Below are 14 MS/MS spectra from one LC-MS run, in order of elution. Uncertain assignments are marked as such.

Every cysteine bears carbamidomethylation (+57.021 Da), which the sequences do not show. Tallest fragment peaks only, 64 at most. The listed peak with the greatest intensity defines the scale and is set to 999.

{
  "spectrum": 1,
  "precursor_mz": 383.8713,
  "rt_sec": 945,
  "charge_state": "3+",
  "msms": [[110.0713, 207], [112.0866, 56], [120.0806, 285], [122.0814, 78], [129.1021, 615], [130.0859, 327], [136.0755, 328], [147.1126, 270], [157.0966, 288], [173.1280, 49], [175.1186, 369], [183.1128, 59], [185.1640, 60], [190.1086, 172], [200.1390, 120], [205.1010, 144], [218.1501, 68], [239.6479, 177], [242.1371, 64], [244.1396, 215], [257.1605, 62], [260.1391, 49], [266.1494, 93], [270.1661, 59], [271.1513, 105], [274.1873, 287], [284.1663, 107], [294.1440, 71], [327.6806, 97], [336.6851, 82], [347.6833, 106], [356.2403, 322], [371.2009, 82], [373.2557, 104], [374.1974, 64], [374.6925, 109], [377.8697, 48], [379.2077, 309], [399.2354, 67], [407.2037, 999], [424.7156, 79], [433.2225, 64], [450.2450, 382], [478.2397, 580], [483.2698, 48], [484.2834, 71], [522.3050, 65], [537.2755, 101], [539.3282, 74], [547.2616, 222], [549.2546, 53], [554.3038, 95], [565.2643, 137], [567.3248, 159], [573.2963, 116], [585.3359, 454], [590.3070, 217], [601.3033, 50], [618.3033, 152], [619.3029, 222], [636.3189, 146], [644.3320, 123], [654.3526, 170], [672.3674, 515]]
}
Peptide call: RSYASET[Dehydrated]VVR (70%); or RSYASE[Dehydrated]TVVR (20%)
Measured neutral mass: 1148.592 Da
Fragment matches, taking the likeliest candidate:
407.2037 → b_3
478.2397 → b_4
672.3674 → y_6
585.3359 → y_5
450.2450 → a_4
175.1186 → y_1
136.0755 → imm Y
379.2077 → a_3
274.1873 → y_2
547.2616 → b_5-H2O
244.1396 → b_2
654.3526 → y_6-H2O
567.3248 → y_5-H2O
284.1663 → y_5-H2O++
373.2557 → y_3
327.6806 → y_6-H2O++
336.6851 → y_6++
257.1605 → y_2-NH3
183.1128 → int(T[Dehydrated]V)
112.0866 → imm R-NH3
377.8697 → parent-H2O+++

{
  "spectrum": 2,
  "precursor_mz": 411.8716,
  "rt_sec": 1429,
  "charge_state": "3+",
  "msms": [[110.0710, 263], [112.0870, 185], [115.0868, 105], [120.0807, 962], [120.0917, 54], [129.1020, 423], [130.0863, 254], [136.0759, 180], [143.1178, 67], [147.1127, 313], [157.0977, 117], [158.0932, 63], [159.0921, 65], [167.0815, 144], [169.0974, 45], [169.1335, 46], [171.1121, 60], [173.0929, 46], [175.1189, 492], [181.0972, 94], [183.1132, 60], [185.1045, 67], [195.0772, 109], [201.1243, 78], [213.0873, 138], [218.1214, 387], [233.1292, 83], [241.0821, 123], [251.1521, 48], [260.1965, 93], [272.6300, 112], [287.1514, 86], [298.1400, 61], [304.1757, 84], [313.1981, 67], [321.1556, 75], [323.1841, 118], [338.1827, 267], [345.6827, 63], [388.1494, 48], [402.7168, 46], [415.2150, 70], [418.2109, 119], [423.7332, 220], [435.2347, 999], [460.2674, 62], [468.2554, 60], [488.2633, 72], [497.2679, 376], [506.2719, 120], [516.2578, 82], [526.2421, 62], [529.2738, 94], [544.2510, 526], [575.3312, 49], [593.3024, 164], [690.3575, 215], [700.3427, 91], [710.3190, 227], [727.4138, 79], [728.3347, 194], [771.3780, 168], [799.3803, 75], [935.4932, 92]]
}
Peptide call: [Glu->pyro-Glu]-EEFRPSAPYR (75%)
Measured neutral mass: 1232.593 Da
Fragment matches:
435.2347 → y_3
120.0807 → imm F
544.2510 → b_4
175.1189 → y_1
218.1214 → y_3++
497.2679 → y_8++
338.1827 → y_2
423.7332 → y_7++
690.3575 → y_6
728.3347 → b_6
112.0870 → imm R-NH3
136.0759 → imm Y
771.3780 → a_7
593.3024 → y_5
213.0873 → a_2
241.0821 → b_2
506.2719 → y_4
418.2109 → y_3-NH3
272.6300 → b_4++
700.3427 → a_6
304.1757 → int(FR)
516.2578 → a_4
799.3803 → b_7
321.1556 → b_5++
488.2633 → y_8-H2O++
415.2150 → y_7-NH3++
345.6827 → y_6++
158.0932 → y_1-NH3
526.2421 → b_4-H2O
388.1494 → b_3
169.0974 → int(AP)

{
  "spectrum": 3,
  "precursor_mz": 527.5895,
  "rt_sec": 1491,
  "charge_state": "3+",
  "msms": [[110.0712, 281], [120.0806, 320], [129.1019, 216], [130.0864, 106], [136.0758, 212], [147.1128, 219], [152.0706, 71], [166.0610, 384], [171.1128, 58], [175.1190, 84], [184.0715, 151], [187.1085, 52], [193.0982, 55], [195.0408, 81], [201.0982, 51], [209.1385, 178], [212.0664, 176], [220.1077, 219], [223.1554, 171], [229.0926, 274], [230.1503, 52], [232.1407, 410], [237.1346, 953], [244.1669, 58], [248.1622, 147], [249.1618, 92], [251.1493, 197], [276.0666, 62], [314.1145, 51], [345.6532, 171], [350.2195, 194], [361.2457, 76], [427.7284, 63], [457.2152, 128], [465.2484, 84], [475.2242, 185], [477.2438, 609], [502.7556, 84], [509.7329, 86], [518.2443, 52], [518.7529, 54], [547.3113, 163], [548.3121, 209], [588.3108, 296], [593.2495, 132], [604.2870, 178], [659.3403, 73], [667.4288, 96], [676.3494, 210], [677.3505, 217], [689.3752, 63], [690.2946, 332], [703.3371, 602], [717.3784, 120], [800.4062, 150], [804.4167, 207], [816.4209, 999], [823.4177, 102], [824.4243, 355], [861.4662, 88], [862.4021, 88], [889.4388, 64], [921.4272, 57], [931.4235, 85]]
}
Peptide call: RGNEFLTAPNGSCR with an M+2 precursor (70%)
Measured neutral mass: 1579.747 Da (M+2 peak)
Fragment matches:
690.2946 → y_6
120.0806 → imm F
220.1077 → b_4-H2O++
604.2870 → b_5
345.6532 → y_6++
800.4062 → b_7-H2O
593.2495 → y_5
457.2152 → b_4
717.3784 → b_6
175.1190 → y_1
889.4388 → b_8
689.3752 → a_6

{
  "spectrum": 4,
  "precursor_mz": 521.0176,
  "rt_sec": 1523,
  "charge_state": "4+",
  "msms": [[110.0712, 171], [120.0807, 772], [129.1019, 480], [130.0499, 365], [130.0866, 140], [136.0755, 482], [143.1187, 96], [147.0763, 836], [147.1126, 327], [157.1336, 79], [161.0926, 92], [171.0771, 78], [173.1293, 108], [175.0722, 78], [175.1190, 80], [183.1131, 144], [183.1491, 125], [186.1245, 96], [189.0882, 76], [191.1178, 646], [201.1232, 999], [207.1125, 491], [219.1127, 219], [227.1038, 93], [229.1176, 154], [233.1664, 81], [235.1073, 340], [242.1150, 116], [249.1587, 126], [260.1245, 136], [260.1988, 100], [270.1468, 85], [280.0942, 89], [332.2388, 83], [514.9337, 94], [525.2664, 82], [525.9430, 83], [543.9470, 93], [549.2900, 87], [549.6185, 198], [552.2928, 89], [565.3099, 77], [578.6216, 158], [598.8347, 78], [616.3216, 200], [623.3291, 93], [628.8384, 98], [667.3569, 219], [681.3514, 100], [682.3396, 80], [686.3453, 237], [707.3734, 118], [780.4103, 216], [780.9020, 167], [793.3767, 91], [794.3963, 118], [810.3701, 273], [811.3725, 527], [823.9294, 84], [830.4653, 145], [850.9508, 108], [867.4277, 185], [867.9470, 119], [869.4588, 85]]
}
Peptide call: unassigned
Measured neutral mass: 2080.041 Da

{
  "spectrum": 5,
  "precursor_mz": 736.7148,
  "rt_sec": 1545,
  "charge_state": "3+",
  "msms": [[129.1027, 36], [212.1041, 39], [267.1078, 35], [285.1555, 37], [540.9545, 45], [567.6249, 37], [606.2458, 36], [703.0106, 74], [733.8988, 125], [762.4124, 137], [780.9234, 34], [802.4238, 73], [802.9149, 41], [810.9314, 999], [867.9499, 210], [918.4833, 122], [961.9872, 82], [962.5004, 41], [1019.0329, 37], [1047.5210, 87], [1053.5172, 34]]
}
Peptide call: IGNSTNPGPALATNPQNAASRR with an M+1 precursor (90%)
Chemical formula: C90H151N33O32
Cleavages seen: 9 of 21
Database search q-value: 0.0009
Measured neutral mass: 2207.123 Da (M+1 peak)
Fragment matches:
810.9314 → y_16++
867.9499 → y_17++
762.4124 → y_15++
733.8988 → y_14++
918.4833 → y_18++
1047.5210 → y_21++
961.9872 → y_19++
802.4238 → y_7
212.1041 → int(NP)
285.1555 → b_3
1019.0329 → y_20++

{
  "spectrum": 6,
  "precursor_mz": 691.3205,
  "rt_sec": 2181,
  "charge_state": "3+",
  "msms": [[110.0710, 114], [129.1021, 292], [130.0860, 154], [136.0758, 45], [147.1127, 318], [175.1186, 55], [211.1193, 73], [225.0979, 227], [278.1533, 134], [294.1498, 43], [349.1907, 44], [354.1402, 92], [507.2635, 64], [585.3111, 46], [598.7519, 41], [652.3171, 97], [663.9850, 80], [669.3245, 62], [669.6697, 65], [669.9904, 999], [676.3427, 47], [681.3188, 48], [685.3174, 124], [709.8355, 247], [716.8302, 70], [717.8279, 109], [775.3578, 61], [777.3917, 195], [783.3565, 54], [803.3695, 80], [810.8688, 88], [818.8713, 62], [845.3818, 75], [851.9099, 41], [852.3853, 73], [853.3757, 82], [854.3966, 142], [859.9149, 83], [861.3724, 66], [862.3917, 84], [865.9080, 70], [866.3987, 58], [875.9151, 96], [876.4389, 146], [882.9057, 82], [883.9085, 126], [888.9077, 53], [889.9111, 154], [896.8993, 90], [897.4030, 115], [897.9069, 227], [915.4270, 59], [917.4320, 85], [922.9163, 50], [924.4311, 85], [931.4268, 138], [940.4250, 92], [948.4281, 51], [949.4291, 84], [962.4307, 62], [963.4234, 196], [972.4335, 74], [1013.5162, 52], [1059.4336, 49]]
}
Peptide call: SHELGQDYEHVTMLQER (99%)
Chemical formula: C87H134N26O31S
Cleavages seen: 8 of 16
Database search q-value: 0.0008
Measured neutral mass: 2070.940 Da
Fragment matches:
225.0979 → b_2
777.3917 → y_6
685.3174 → parent-H2O+++
110.0710 → imm H
354.1402 → b_3
940.4250 → b_16-H2O++
924.4311 → y_15++
949.4291 → b_16++
859.9149 → y_14++
803.3695 → y_13++
507.2635 → y_8++
915.4270 → y_15-H2O++
175.1186 → y_1
1013.5162 → y_8
1059.4336 → b_9
676.3427 → y_5
136.0758 → imm Y
598.7519 → b_10++

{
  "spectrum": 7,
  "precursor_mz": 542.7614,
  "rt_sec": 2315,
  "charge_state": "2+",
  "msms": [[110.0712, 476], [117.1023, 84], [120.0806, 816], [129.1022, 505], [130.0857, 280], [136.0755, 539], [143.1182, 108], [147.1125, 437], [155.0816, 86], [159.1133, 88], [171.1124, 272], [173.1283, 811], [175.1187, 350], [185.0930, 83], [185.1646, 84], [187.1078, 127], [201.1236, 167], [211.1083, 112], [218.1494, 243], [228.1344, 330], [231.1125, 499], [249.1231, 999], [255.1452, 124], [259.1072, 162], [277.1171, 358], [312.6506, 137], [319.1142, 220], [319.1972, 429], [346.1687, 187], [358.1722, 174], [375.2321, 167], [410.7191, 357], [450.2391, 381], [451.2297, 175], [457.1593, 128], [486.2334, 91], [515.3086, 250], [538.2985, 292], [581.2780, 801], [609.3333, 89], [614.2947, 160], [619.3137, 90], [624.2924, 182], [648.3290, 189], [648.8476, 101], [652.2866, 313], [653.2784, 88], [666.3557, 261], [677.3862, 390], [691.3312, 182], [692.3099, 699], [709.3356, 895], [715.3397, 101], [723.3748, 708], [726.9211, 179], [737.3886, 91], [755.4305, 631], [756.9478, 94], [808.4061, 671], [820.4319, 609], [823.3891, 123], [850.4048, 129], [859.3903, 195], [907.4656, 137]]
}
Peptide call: EFVQMMTAK (99%)
Chemical formula: C47H77N11O14S2
Cleavages seen: 7 of 8
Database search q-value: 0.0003
Measured neutral mass: 1083.508 Da
Fragment matches:
249.1231 → a_2
709.3356 → y_6
120.0806 → imm F
581.2780 → y_5
692.3099 → y_6-NH3
808.4061 → y_7
129.1022 → y_1-H2O
147.1125 → y_1
319.1972 → y_3
450.2391 → y_4
277.1171 → b_2
228.1344 → int(VQ)
130.0857 → y_1-NH3
218.1494 → y_2
346.1687 → y_6-H2O++
691.3312 → y_6-H2O
358.1722 → b_3-H2O
201.1236 → y_2-NH3
259.1072 → b_2-H2O
486.2334 → b_4-H2O

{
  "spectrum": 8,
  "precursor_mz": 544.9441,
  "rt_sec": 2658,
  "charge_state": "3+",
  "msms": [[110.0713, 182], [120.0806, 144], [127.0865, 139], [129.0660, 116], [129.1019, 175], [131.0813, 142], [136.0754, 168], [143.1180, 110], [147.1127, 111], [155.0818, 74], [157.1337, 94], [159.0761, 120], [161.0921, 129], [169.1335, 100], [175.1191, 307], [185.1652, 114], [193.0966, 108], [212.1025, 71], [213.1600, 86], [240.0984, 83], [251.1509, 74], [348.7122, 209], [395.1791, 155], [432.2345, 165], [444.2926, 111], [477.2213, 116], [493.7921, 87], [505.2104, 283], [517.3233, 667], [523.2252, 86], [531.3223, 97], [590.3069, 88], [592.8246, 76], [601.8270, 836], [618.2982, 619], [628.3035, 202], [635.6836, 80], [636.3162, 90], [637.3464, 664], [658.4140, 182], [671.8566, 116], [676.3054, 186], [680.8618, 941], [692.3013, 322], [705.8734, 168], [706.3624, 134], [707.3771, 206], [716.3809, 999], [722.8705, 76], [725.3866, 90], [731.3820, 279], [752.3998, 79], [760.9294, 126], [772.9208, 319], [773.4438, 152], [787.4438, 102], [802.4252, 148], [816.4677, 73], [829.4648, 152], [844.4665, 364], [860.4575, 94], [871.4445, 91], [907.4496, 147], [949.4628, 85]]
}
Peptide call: RFQLLEGPPESM[Oxidation]GR (35%)
Measured neutral mass: 1631.810 Da
Fragment matches:
844.4665 → b_7
692.3013 → y_6
175.1191 → y_1
628.3035 → y_6-CH4SO
432.2345 → b_3
395.1791 → y_7++
120.0806 → imm F
787.4438 → b_6
816.4677 → a_7

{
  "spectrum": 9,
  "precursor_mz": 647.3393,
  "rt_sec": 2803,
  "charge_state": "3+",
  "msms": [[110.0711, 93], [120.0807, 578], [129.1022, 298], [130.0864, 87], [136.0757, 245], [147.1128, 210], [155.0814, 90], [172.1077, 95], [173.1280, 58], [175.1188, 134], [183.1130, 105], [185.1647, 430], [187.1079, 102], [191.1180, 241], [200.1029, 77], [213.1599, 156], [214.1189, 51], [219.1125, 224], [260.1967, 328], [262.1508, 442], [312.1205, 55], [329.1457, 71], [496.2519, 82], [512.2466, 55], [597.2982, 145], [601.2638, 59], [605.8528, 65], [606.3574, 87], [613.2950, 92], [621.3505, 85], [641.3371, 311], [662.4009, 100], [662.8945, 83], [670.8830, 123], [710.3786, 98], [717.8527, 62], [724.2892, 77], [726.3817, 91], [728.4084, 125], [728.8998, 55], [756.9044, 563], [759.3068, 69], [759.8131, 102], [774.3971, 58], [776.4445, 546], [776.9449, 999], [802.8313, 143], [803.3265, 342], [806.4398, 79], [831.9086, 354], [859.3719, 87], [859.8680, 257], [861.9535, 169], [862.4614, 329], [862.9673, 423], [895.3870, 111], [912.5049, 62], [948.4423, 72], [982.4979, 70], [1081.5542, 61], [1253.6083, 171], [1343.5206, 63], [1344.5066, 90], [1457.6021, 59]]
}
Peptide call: QAT[Formyl]VGDVNTDRPGLLDLK (35%)
Measured neutral mass: 1938.996 Da
Fragment matches:
756.9044 → y_14++
862.9673 → y_16-H2O++ iso2
831.9086 → b_16-H2O++
862.4614 → y_16-H2O++ iso1
260.1967 → y_2
641.3371 → parent-H2O+++
129.1022 → y_1-H2O
147.1128 → y_1
861.9535 → y_16-H2O++
670.8830 → y_12++
172.1077 → a_2
130.0864 → y_1-NH3
621.3505 → y_11++
806.4398 → y_15++
200.1029 → b_2
329.1457 → b_3
717.8527 → b_14-H2O++
774.3971 → b_15-H2O++
312.1205 → b_3-NH3

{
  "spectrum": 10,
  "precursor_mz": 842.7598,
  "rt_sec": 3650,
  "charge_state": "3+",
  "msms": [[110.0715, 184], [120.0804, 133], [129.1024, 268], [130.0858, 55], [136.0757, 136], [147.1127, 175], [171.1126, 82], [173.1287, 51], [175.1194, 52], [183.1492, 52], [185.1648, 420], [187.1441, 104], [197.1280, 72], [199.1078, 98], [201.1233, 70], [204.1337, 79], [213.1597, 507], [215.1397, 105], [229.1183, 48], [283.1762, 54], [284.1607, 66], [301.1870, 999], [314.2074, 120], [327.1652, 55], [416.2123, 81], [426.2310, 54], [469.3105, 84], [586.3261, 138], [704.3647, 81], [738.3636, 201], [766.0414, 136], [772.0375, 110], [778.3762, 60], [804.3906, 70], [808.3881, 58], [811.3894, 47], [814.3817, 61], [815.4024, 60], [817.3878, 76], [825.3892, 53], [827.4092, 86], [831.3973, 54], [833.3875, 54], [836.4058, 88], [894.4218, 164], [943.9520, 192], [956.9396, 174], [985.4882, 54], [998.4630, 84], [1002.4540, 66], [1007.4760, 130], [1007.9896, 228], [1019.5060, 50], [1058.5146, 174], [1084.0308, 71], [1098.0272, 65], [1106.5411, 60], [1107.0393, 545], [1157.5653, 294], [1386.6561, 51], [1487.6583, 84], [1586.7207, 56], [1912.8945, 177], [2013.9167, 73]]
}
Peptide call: VLTPTQVMNRPSSIS[Formyl]WDGLDPGK (80%)
Measured neutral mass: 2525.258 Da
Fragment matches:
301.1870 → y_3
1107.0393 → y_20++
213.1597 → b_2
185.1648 → a_2
1157.5653 → y_21++
129.1024 → y_1-H2O
1007.9896 → y_18++
738.3636 → y_20+++
943.9520 → y_17++
147.1127 → y_1
1058.5146 → y_19++
894.4218 → y_16++
586.3261 → y_6
314.2074 → b_3
772.0375 → y_21+++
215.1397 → int(LT)
187.1441 → int(LT-CO)
199.1078 → int(TP)
171.1126 → int(GL)
416.2123 → y_4
204.1337 → y_2
197.1280 → int(LT-H2O)
201.1233 → int(SI)
1002.4540 → y_9
284.1607 → y_3-NH3
1098.0272 → y_20-H2O++
327.1652 → int(PTQ)
130.0858 → y_1-NH3
283.1762 → y_3-H2O
1386.6561 → y_13
173.1287 → int(SI-CO)
229.1183 → int(IS[Formyl])

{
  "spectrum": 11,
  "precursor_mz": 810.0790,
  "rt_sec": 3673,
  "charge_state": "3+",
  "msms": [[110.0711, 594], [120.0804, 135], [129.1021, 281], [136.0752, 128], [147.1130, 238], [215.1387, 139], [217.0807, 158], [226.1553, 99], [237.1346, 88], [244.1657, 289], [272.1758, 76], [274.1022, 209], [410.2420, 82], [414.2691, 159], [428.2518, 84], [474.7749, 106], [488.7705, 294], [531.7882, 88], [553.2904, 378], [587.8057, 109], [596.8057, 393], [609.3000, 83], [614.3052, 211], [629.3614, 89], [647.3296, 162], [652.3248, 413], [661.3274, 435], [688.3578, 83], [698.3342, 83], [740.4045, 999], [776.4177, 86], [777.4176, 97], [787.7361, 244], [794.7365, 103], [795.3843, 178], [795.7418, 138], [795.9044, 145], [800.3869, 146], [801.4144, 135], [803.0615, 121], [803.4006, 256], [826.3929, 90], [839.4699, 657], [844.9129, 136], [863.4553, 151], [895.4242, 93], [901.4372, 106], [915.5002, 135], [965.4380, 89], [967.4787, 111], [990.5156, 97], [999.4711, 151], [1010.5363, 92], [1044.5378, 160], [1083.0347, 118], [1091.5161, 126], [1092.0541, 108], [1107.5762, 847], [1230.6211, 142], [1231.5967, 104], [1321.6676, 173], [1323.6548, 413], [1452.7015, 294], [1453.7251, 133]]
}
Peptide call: [Carbamyl]-IRGAALDVHESEPFSFSQGPLK (30%)
Measured neutral mass: 2427.215 Da
Fragment matches:
740.4045 → b_7
1107.5762 → y_10
839.4699 → b_8
110.0711 → imm H
661.3274 → b_12++
652.3248 → b_12-H2O++
1323.6548 → y_12
596.8057 → b_11++
553.2904 → b_10++
488.7705 → b_9++
1452.7015 → y_13
129.1021 → a_1
147.1130 → y_1
795.3843 → y_14++
1321.6676 → b_12
414.2691 → y_4
217.0807 → int(ES)
863.4553 → y_8
999.4711 → b_18-NH3++
844.9129 → y_15++
120.0804 → imm F
587.8057 → b_11-H2O++
1010.5363 → y_9
629.3614 → y_6
237.1346 → int(VH)
776.4177 → y_7

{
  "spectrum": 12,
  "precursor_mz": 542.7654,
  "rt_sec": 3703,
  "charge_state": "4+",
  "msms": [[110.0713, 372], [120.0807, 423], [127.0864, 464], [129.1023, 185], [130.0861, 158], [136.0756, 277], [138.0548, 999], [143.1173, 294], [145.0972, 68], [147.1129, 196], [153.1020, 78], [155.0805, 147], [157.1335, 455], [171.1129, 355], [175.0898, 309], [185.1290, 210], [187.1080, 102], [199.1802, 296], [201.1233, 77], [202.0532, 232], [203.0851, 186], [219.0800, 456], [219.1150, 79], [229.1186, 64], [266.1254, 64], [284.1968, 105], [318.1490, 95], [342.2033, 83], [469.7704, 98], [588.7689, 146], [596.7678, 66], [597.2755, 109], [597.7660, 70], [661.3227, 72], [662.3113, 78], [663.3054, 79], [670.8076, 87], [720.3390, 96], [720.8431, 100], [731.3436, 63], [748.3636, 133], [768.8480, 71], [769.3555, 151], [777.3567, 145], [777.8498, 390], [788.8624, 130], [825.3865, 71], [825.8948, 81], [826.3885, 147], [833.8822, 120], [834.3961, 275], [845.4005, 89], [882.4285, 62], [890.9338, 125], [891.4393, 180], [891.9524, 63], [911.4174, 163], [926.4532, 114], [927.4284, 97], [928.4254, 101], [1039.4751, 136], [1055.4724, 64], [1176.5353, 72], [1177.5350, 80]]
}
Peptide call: unknown
Measured neutral mass: 2167.032 Da

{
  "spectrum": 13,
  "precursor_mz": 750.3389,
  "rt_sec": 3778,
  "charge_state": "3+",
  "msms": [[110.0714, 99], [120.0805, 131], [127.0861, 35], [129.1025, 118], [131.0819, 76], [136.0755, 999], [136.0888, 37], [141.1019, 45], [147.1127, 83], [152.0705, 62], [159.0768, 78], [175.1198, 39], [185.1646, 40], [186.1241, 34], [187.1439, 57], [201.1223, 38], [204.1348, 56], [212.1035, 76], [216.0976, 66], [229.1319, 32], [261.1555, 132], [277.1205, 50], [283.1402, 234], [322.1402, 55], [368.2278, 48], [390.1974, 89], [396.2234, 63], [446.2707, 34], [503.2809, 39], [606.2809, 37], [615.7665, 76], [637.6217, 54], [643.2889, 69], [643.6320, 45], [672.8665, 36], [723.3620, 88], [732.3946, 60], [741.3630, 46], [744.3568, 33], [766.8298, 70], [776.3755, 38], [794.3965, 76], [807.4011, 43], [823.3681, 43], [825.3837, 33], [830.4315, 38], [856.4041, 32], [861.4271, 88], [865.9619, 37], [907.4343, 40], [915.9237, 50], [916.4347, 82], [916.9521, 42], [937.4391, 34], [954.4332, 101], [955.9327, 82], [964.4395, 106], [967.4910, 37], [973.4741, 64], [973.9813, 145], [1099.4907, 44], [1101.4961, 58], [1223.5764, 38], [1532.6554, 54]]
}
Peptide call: SAYPGQIT[Dehydrated]SNM[Oxidation]FCAGYLEGGK (55%); or SAYPGQITS[Dehydrated]NM[Oxidation]FCAGYLEGGK (30%)
Measured neutral mass: 2247.995 Da
Fragment matches, taking the likeliest candidate:
136.0755 → imm Y
283.1402 → int(PGQ)
261.1555 → y_3
120.0805 → imm F
129.1025 → y_1-H2O
964.4395 → y_18++
954.4332 → y_9
390.1974 → y_4
723.3620 → y_7
147.1127 → y_1
955.9327 → y_18-NH3++
159.0768 → b_2
794.3965 → y_8
131.0819 → y_3++
615.7665 → y_11-H2O++
766.8298 → y_14++
396.2234 → int(PGQI)
1101.4961 → y_10
204.1348 → y_2
322.1402 → b_3
1532.6554 → y_14
915.9237 → y_17++
823.3681 → y_15++
503.2809 → y_5
186.1241 → y_2-H2O

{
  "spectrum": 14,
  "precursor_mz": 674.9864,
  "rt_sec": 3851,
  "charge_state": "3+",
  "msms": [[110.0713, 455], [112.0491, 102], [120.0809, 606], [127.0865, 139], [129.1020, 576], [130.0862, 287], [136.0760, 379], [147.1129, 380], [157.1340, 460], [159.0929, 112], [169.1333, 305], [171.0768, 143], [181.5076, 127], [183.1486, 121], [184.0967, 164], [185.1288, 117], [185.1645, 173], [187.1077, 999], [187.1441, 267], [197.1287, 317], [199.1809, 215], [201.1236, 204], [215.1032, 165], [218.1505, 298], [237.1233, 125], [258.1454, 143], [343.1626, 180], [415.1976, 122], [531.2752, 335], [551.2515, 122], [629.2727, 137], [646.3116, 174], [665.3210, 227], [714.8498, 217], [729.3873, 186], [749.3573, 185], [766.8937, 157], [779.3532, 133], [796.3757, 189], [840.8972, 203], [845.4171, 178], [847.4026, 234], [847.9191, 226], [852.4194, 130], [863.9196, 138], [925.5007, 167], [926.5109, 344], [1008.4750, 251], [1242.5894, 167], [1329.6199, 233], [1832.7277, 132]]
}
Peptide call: DVQMLQDAISKM[Oxidation]DPTDAK with an M+1 precursor (70%); or DVQM[Oxidation]LQDAISKMDPTDAK with an M+1 precursor (15%)
Measured neutral mass: 2021.937 Da (M+1 peak)
Fragment matches, taking the likeliest candidate:
187.1077 → a_2
129.1020 → y_1-H2O
147.1129 → y_1
531.2752 → y_5
218.1505 → y_2
130.0862 → y_1-NH3
1008.4750 → y_9
201.1236 → y_2-NH3
343.1626 → b_3
646.3116 → y_6
215.1032 → b_2
629.2727 → y_6-NH3

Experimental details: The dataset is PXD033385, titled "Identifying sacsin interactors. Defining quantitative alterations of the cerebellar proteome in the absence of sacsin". The study's record names Homo sapiens and Mus musculus. Experimental condition: strain: C57BL/6; material: cerebellum; genotype: Sacs knockout; extract: whole tissue lysate (8 M urea); method: Orbitrap Exploris 480. The peptides come from proteins digested with trypsin. Acquired with HCD fragmentation.